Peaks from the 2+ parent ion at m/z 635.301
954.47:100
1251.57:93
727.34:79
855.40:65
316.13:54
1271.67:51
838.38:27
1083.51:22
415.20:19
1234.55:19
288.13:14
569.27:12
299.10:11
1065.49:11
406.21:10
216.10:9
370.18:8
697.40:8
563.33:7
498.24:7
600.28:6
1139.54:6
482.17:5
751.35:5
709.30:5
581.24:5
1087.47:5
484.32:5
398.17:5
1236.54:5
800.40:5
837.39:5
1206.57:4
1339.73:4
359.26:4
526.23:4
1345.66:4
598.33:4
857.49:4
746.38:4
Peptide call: WEVQTGYC[Carbamidomethyl]VK 99%
Modified residues: carbamidomethylation on C8 | Elemental formula: C57H84N14O17S | Bonds covered: 6 of 9 | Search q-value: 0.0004 | Source protein: Platelet-activating factor acetylhydrolase IB subunit beta (Pafah1b1, P63005) | Protein positions: 219-228 | Organism: Mus musculus | Peptide ends: one end was not made by the enzyme
Labelled peaks:
mz,ion
288.13,a(2)
316.13,b(2)
406.21,y(3)
415.20,b(3)
482.17,int. TGYC[Carbamidomethyl]
526.23,b(4)-NH3
569.27,y(4)
727.34,y(6)
837.39,y(7)-H2O
838.38,y(7)-NH3
855.40,y(7)
954.47,y(8)
1065.49,y(9)-H2O
1083.51,y(9)

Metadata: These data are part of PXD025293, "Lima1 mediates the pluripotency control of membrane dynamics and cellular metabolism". The biological source of the sample is Mus musculus. Recorded for this sample: treatment: proximity-dependent biotinylation of Lima1 interactors; extract: anti-biotin antibody enrichment of biotinylated peptides. The proteins had been digested by trypsin. Spectrometer: timsTOF Pro. Where isotope peaks gave a fragment's charge, it was converted to its singly charged m/z.